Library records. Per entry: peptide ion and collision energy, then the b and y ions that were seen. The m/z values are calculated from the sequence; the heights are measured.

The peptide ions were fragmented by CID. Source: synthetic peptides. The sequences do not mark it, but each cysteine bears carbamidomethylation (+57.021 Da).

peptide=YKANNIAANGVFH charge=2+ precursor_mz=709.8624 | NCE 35
```
* 292.166 | 190 b2
* 303.145 | 380 y2
* 352.690 | 20 b6 2+
* 358.180 | 20 y7 2+
* 363.203 | 90 b3
* 388.208 | 20 b7 2+
* 402.214 | 50 y3
* 414.722 | 30 y8 2+
* 459.235 | 160 y4
* 471.743 | 40 y9 2+
* 477.246 | 110 b4
* 480.749 | 20 b9 2+
* 509.259 | 40 b10 2+
* 528.765 | 60 y10 2+
* 558.793 | 60 b11 2+
* 564.283 | 30 y11 2+
* 573.278 | 500 y5
* 591.289 | 140 b5
* 628.331 | 270 y12 2+
* 632.328 | 110 b12 2+
* 644.315 | 480 y6
* 715.352 | 190 y7
* 775.410 | 220 b7
* 828.436 | 320 y8
* 846.447 | 240 b8
* 942.479 | 270 y9
* 960.490 | 150 b9
* 1017.511 | 60 b10
* 1056.522 | 260 y10
* 1116.580 | 490 b11
* 1127.559 | 999 y11
* 1263.648 | 769 b12
```

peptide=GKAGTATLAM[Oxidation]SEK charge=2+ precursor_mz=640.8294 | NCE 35
```
* 186.124 | 86 b2
* 257.161 | 86 b3
* 314.182 | 57 b4
* 363.187 | 86 y3
* 415.230 | 114 b5
* 486.267 | 200 b6
* 510.223 | 114 y4
* 581.260 | 342 y5
* 587.315 | 114 b7
* 612.319 | 57 y12 2+
* 694.344 | 200 y6
* 700.399 | 171 b8
* 771.436 | 114 b9
* 795.392 | 542 y7
* 866.429 | 514 y8
* 918.471 | 86 b10
* 967.477 | 171 y9
* 1005.503 | 57 b11
* 1024.498 | 571 y10
* 1095.535 | 999 y11
* 1134.546 | 143 b12
```

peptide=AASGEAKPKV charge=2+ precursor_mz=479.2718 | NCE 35
```
* 143.081 | 20 b2
* 230.114 | 50 b3
* 246.181 | 20 y2
* 343.234 | 200 y3
* 356.685 | 10 b8 2+
* 364.719 | 80 y7 2+
* 408.235 | 999 y8 2+
* 416.178 | 250 b5
* 420.732 | 100 b9 2+
* 443.753 | 250 y9 2+
* 471.329 | 70 y4
* 487.215 | 50 b6
* 542.366 | 240 y5
* 615.310 | 90 b7
* 671.409 | 80 y6
* 712.362 | 20 b8
* 728.430 | 160 y7
* 815.462 | 270 y8
* 840.457 | 30 b9
```

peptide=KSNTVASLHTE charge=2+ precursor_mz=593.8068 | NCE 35
```
* 216.134 | 23 b2
* 249.108 | 116 y2
* 386.167 | 163 y3
* 431.225 | 23 b4
* 469.756 | 418 b9 2+
* 486.243 | 46 y9 2+
* 499.251 | 46 y4
* 520.280 | 999 b10 2+
* 529.759 | 256 y10 2+
* 530.293 | 209 b5
* 586.283 | 186 y5
* 601.330 | 46 b6
* 657.320 | 325 y6
* 688.362 | 70 b7
* 756.389 | 116 y7
* 801.446 | 395 b8
* 857.436 | 46 y8
* 938.505 | 279 b9
* 971.479 | 70 y9
* 1058.511 | 349 y10
```

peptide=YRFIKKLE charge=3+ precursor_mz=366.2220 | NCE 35
```
* 148.060 | 337 y1
* 195.123 | 62 y3 2+
* 234.124 | 37 b3 2+
* 259.171 | 62 y4 2+
* 261.145 | 100 y2
* 290.666 | 25 b4 2+
* 315.713 | 112 y5 2+
* 320.172 | 250 b2
* 354.713 | 537 b5 2+
* 389.239 | 475 y3
* 418.761 | 387 b6 2+
* 467.240 | 999 b3
* 475.303 | 787 b7 2+
* 517.334 | 699 y4
* 580.324 | 337 b4
* 630.419 | 37 y5
* 708.419 | 250 b5
```

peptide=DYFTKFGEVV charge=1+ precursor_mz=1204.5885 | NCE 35
```
* 426.166 | 40 b3
* 527.214 | 140 b4
* 550.287 | 10 y5
* 655.309 | 70 b5
* 678.382 | 110 y6
* 779.430 | 110 y7
* 802.377 | 360 b6
* 859.398 | 100 b7
* 926.498 | 80 y8
* 988.441 | 430 b8
* 1087.510 | 999 b9
* 1089.562 | 340 y9
```

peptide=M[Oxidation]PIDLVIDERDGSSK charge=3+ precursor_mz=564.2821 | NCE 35
```
* 245.095 | 53 b2
* 325.167 | 70 y6 2+
* 358.180 | 70 b3
* 378.198 | 105 y4
* 389.688 | 999 y7 2+
* 447.202 | 70 y8 2+
* 473.206 | 35 b4
* 493.225 | 18 y5
* 503.744 | 350 y9 2+
* 553.278 | 526 y10 2+
* 586.291 | 35 b5
* 609.820 | 210 y11 2+
* 649.326 | 18 y6
* 657.324 | 105 b11 2+
* 667.333 | 648 y12 2+
* 685.359 | 53 b6
* 723.875 | 771 y13 2+
* 729.351 | 53 b13 2+
* 772.867 | 614 b14 2+
* 778.369 | 35 y7
* 798.443 | 18 b7
* 893.396 | 18 y8
* 913.470 | 175 b8
```

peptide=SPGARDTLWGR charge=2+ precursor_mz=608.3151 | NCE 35
```
* 175.119 | 35 y1
* 232.140 | 53 y2
* 242.114 | 18 b3
* 418.220 | 140 y3
* 452.243 | 53 y7 2+
* 469.252 | 105 b5
* 487.762 | 88 y8 2+
* 492.749 | 35 b9 2+
* 516.273 | 543 y9 2+
* 521.259 | 53 b10 2+
* 531.304 | 70 y4
* 564.799 | 123 y10 2+
* 584.279 | 999 b6
* 632.352 | 771 y5
* 685.326 | 35 b7
* 747.378 | 193 y6
* 798.410 | 210 b8
* 974.517 | 35 y8
* 984.490 | 175 b9
* 1041.511 | 210 b10
```

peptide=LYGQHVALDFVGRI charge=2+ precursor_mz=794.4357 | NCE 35
```
* 277.155 | 50 b2
* 288.203 | 20 y2
* 345.224 | 80 y3
* 410.240 | 10 y7 2+
* 444.293 | 60 y4
* 445.758 | 10 y8 2+
* 462.235 | 30 b4
* 495.293 | 20 y9 2+
* 499.259 | 10 b9 2+
* 563.822 | 160 y10 2+
* 572.793 | 20 b10 2+
* 591.361 | 539 y5
* 599.294 | 220 b5
* 627.851 | 30 y11 2+
* 656.362 | 340 y12 2+
* 698.362 | 490 b6
* 706.388 | 290 y6
* 728.888 | 460 b13 2+
* 737.894 | 559 y13 2+
* 769.399 | 160 b7
* 819.472 | 230 y7
* 882.483 | 150 b8
* 890.509 | 999 y8
* 989.578 | 450 y9
* 997.510 | 340 b9
* 1126.637 | 360 y10
* 1144.579 | 60 b10
* 1243.647 | 140 b11
* 1300.668 | 20 b12
* 1311.717 | 70 y12
```

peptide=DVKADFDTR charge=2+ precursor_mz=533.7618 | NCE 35
```
* 175.119 | 100 y1
* 215.103 | 20 b2
* 276.167 | 999 y2
* 343.198 | 30 b3
* 391.194 | 20 y3
* 396.182 | 40 b7 2+
* 414.235 | 170 b4
* 426.714 | 719 y7 2+
* 446.706 | 30 b8 2+
* 476.248 | 999 y8 2+
* 538.262 | 40 y4
* 653.289 | 210 y5
* 676.330 | 180 b6
* 724.326 | 579 y6
* 791.357 | 779 b7
* 852.421 | 100 y7
* 892.405 | 20 b8
```

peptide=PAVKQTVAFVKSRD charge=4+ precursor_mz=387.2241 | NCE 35
```
* 169.097 | 141 b2
* 189.093 | 11 y3 2+
* 198.634 | 43 b4 2+
* 253.140 | 98 y4 2+
* 262.663 | 33 b5 2+
* 268.166 | 98 b3
* 290.146 | 33 y2
* 302.674 | 54 y5 2+
* 307.843 | 54 y8 3+
* 313.187 | 33 b6 2+
* 341.526 | 33 y9 3+
* 362.721 | 43 b7 2+
* 376.208 | 152 y6 2+
* 377.178 | 293 y3
* 390.573 | 11 b11 3+
* 396.261 | 76 b4
* 398.240 | 11 b8 2+
* 411.727 | 369 y7 2+
* 419.584 | 11 b12 3+
* 426.910 | 174 y11 3+
* 459.933 | 500 y12 3+
* 461.261 | 271 y8 2+
* 471.774 | 228 b9 2+
* 483.612 | 999 y13 3+
* 505.273 | 217 y4
* 511.785 | 315 y9 2+
* 524.319 | 54 b5
* 575.814 | 185 y10 2+
* 604.341 | 54 y5
* 639.862 | 87 y11 2+
* 751.410 | 22 y6
* 795.472 | 11 b8
* 822.447 | 22 y7
```

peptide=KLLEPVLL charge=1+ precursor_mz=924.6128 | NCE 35
```
* 355.270 | 30 b3
* 441.307 | 240 y4
* 484.313 | 320 b4
* 570.350 | 40 y5
* 581.366 | 30 b5
* 680.434 | 260 b6
* 683.434 | 30 y6
* 793.518 | 999 b7
* 796.518 | 30 y7
```

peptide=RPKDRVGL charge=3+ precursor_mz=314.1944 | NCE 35
```
* 132.102 | 110 y1
* 189.123 | 100 y2
* 249.145 | 250 b4 2+
* 254.161 | 999 b2
* 280.164 | 30 y5 2+
* 288.192 | 90 y3
* 327.196 | 130 b5 2+
* 344.211 | 779 y6 2+
* 376.730 | 170 b6 2+
* 382.256 | 120 b3
* 392.737 | 90 y7 2+
* 405.241 | 529 b7 2+
* 444.293 | 170 y4
* 497.283 | 20 b4
* 559.320 | 300 y5
```

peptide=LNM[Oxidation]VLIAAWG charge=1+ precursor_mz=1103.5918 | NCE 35
```
* 587.322 | 20 b5
* 630.361 | 20 y6
* 700.406 | 70 b6
* 729.429 | 60 y7
* 771.443 | 90 b7
* 842.480 | 330 b8
* 1028.560 | 999 b9
```